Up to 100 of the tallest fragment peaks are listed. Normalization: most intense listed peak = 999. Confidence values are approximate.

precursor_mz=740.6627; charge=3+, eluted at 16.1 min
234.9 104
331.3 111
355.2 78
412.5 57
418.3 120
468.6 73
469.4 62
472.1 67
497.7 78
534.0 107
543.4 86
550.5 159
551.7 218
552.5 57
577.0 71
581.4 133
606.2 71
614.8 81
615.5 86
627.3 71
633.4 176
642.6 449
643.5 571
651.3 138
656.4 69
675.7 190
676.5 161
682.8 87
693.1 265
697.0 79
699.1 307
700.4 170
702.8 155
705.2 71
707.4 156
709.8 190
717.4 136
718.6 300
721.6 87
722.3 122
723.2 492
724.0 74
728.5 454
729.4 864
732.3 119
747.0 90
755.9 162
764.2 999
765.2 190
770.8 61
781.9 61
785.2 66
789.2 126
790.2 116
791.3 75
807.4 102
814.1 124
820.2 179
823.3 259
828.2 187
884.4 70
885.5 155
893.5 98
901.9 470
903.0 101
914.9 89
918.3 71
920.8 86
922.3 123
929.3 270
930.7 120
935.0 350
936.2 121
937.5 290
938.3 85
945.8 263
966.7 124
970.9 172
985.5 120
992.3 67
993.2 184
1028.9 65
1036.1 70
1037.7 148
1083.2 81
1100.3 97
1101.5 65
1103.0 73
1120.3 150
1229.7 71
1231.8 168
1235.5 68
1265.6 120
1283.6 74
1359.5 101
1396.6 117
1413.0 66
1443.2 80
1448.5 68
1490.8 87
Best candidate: SFESNQNQGQYNNQYSSPK
Confidence: 99%
Could also be: n/a
PTMs: none
Elemental formula: C93H134N28O36
Calculated monoisotopic mass: 2218.9516 Da
Precursor error: +6.6 ppm
Bond coverage: 16 of 18
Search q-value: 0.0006
Neutral mass: 2218.966 Da
Marked peaks:
234.9  b2+
331.3  y3+
355.2  y6++
418.3  y4+
551.7  b10-H2O++
581.4  y5+
614.8  y10++
633.4  b11-H2O++
642.6  b11++
643.5  y11++
693.1  b6+
699.1  b12++
707.4  y12++
764.2  y13++
789.2  b7-H2O+
807.4  b7+
820.2  b14++ or y14-NH3++
823.3  y7+
828.2  y14++
885.5  y15++
901.9  b15++
918.3  b8-NH3+
929.3  y16++
935.0  b8+
936.2  b8+ M+1
937.5  y8+
945.8  b16++
992.3  b9+
1037.7  b18++
1100.3  y9+
1101.5  y9+ M+1
1120.3  b10+
1283.6  b11+

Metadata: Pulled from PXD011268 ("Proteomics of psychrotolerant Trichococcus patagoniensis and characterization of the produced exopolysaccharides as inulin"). The sample is from Trichococcus patagoniensis. Recorded for this sample: strain: DSM 18806T; material: cells; treatment: growth at 30 °C; extract: French press lysate, in-gel tryptic digest; fraction: gel slice c. Protein digestion was performed with trypsin. The instrument was LTQ Orbitrap, and the fragmentation method was CID. Low-resolution MS/MS; allow 0.5 m/z on fragment masses.